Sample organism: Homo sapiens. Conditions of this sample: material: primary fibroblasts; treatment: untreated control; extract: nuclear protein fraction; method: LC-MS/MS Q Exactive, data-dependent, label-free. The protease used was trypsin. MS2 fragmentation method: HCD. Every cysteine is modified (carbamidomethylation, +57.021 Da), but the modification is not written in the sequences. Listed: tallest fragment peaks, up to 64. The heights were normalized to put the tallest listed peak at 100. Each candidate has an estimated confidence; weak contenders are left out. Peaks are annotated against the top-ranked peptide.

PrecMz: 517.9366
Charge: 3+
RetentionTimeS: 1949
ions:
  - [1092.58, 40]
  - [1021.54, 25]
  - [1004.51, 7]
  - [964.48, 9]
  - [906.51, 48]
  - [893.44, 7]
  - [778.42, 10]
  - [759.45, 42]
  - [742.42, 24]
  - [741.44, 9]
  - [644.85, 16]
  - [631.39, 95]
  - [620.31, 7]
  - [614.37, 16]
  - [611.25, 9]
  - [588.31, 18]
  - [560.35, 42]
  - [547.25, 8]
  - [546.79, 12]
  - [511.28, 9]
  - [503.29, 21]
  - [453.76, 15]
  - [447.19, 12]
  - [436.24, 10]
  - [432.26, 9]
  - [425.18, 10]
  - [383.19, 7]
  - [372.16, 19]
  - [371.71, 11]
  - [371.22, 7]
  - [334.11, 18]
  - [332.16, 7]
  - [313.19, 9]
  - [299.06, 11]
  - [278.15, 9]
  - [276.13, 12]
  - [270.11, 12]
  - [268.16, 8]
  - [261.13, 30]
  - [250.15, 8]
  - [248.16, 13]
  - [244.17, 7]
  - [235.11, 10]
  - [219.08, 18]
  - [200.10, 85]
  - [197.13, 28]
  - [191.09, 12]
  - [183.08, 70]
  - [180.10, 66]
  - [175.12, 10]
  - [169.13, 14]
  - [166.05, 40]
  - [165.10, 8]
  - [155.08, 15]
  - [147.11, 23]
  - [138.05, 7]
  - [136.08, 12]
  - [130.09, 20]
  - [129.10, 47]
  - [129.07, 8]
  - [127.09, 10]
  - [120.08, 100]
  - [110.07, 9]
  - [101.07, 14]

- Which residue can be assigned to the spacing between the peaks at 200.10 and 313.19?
  The match is leucine or isoleucine (L/I): gap 113.09, residue mass 113.08.

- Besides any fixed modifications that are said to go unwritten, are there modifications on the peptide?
  Yes. To be listed: oxidation on M4.

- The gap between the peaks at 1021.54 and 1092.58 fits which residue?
  Measured gap 71.04 versus residue mass 71.04: a match to alanine (A).

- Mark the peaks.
  - 147.11: y1
- 248.16: y2
- 560.35: y5
- 631.39: y6
- 759.45: y7
- 906.51: y8
- 453.76: y8++
- 1021.54: y9
- 511.28: y9++
- 1092.58: y10
- 546.79: y10++
- 620.31: y11++
- 200.10: b2
- 313.19: b3
- 129.10: y1-H2O
- 130.09: y1-NH3
- 614.37: y6-NH3
- 741.44: y7-H2O
- 742.42: y7-NH3
- 371.22: y7-H2O++
- 371.71: y7-NH3++
- 1004.51: y9-NH3
- 588.31: y11-CH4SO++
- 183.08: b2-NH3
- 129.07: AG internal
- 191.09: M[Oxidation]A-CO internal
- 219.08: M[Oxidation]A internal
- 261.13: LM[Oxidation] internal
- 276.13: FQ internal
- 332.16: LM[Oxidation]A internal
- 334.11: M[Oxidation]AD internal
- 447.19: LM[Oxidation]AD internal
- 101.07: Imm-Q
- 120.08: Imm-F

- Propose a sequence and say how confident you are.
  AQLM[Oxidation]ADFQAGRVTK
Confidence in the match: 0.99